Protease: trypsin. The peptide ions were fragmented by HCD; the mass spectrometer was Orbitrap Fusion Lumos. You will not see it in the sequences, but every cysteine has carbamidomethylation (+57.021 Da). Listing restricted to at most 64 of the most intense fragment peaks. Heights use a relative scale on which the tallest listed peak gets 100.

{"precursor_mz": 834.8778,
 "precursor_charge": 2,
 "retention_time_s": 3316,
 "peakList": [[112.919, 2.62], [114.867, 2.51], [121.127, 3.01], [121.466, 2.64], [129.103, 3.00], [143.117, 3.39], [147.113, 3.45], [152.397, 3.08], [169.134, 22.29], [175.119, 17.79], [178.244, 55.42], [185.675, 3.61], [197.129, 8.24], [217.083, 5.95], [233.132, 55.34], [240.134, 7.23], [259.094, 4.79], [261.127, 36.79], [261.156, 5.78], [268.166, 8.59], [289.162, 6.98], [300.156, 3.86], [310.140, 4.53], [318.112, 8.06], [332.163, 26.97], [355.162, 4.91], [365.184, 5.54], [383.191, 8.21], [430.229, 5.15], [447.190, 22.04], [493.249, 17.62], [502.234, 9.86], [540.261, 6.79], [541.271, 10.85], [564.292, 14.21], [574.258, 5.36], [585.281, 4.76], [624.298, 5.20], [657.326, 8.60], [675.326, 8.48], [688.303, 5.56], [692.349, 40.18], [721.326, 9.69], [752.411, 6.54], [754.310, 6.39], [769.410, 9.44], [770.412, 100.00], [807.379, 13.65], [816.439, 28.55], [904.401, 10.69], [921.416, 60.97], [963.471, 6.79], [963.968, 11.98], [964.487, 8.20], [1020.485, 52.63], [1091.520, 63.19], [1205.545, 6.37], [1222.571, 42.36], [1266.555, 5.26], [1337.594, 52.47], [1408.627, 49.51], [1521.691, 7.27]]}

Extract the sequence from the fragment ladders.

Precursor neutral mass is 1667.741 Da (m/z 834.8778, charge state 2+).

y ions in order from the C-terminus, measured from water plus a proton (19.018):
y1 175.119: +156.101 = R
y2 289.162: +114.043 = N
y4 493.249: +204.087 = a gap that fits F + G (order open)
y5 564.292: +71.043 = A
y6 692.349: +128.057 = Q
y7 807.379: +115.030 = D
y8 921.416: +114.037 = N
y9 1020.485: +99.069 = V
y10 1091.520: +71.035 = A
y11 1222.571: +131.051 = M
y12 1337.594: +115.023 = D
y13 1408.627: +71.033 = A
y14 1521.691: +113.064 = L/I
The gap from the last y ion to the whole peptide (MH+) is 147.06, which corresponds to M(+15.99)

b ladder (N-terminus first), start = proton (1.007):
b2 261.127: +260.120 = a gap that fits L/I + M(+15.99), or P + Y (order open)
b3 332.163: +71.036 = A
b4 447.190: +115.027 = D

That gives M[Oxidation]LADMAVNDQA(204.087 Da)NR; these steps do not settle the rest. Leu and Ile weigh the same, so both are written L.

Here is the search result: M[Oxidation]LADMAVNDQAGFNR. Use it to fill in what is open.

The gap of 204.087 is GF, calculated 204.090.
Total: 1667.740 Da calculated, 1667.741 Da from the precursor.

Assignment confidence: 0.99
Peak labels: y1 175.119, b2-CH4SO 197.129, a2 233.132, b2 261.127, b3-CH4SO 268.166, y2 289.162, int(LAD) 300.156, int(ADM) 318.112, b3 332.163, b4-CH4SO 383.191, b4 447.190, y4 493.249, y9-NH3 2+ 502.234, y5 564.292, y6-NH3 675.326, y6 692.349, y7 807.379, y8-NH3 904.401, y8 921.416, y9 1020.485, y10 1091.520, y11-NH3 1205.545, y11 1222.571, y12 1337.594, y13 1408.627, y14 1521.691